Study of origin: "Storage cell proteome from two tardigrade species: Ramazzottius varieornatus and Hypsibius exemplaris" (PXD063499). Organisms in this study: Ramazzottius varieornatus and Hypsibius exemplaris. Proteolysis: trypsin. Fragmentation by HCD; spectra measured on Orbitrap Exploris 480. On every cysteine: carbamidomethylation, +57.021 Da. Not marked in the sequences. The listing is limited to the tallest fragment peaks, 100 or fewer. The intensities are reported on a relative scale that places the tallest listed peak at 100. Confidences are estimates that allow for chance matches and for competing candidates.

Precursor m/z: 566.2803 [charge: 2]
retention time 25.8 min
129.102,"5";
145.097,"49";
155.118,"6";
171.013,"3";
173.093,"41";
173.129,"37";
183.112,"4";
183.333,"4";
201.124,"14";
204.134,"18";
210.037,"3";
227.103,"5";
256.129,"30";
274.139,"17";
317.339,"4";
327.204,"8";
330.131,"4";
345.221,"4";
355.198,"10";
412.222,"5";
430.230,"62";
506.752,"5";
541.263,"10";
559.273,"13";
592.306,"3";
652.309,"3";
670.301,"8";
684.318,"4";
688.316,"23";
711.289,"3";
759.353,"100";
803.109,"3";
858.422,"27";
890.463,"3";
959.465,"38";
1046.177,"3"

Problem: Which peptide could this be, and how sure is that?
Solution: TATVAEEPEGK [0.99]

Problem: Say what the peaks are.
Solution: y1-H2O (129.102), a2 (145.097), b2 (173.093), int(TV-CO) (173.129), int(TV-H2O) (183.112), int(TV) (201.124), y2 (204.134), int(EP) (227.103), b3-H2O (256.129), b3 (274.139), int(AEE) (330.131), b4-H2O (355.198), y4-H2O (412.222), y4 (430.230), y10-H2O^2 (506.752), y5-H2O (541.263), y5 (559.273), y6-H2O (670.301), b7-H2O (684.318), y6 (688.316), y7 (759.353), y8 (858.422), y9 (959.465)

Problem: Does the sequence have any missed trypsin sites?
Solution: Count: 0.

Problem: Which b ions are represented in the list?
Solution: b2 and b3.

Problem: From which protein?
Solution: Uncharacterized protein (BV898_06842, A0A1W0WVI5, Hypsibius exemplaris), residues 419 to 429.

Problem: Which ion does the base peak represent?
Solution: It is y7 at m/z 759.353: the last 7 residues (AEEPEGK), charge 1+.